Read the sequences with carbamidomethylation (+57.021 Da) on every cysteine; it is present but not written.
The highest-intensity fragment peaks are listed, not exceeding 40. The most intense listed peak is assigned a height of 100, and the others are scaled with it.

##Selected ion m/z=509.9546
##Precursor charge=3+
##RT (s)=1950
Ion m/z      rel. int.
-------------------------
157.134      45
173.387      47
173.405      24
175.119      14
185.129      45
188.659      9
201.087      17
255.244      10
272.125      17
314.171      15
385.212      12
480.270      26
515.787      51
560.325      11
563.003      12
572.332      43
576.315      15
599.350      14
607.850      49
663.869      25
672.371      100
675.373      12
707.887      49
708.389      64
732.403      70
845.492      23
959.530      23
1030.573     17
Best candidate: LAQ[Deamidated]ALANLGVTKGDR (99%)
Mods: deamidation on Q3 | Monoisotopic mass: 1526.8417 Da | Mass error: +0.2 ppm | Explained intensity: 82% | From protein: acetate--CoA ligase (acsA1, A0A0D8FU52) | Position in protein: 133-147 | Protein's organism: Ferrimicrobium acidiphilum | Measured neutral mass: 1526.842 Da
Marked peaks:
a2	157.13
y1	175.12
b2	185.13
AQ[Deamidated] internal	201.09
AQ[Deamidated]A internal	272.13
b3	314.17
b4	385.21
y9²⁺	480.27
y10²⁺	515.79
y11²⁺	572.33
y5	576.32
y12²⁺	607.85
y13²⁺	672.37
y6	675.37
y14²⁺	707.89
y14²⁺ isotope	708.39
y7	732.40
y8	845.49
y9	959.53
y10	1030.57

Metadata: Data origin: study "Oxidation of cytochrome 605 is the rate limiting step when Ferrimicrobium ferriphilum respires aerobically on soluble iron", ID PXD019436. The sample is from Ferrimicrobium acidiphilum DSM 19497. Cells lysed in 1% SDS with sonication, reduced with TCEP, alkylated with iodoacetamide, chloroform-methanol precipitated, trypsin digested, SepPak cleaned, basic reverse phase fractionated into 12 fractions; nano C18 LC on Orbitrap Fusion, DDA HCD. Cleaved with trypsin. Data were collected with HCD fragmentation on Orbitrap Fusion.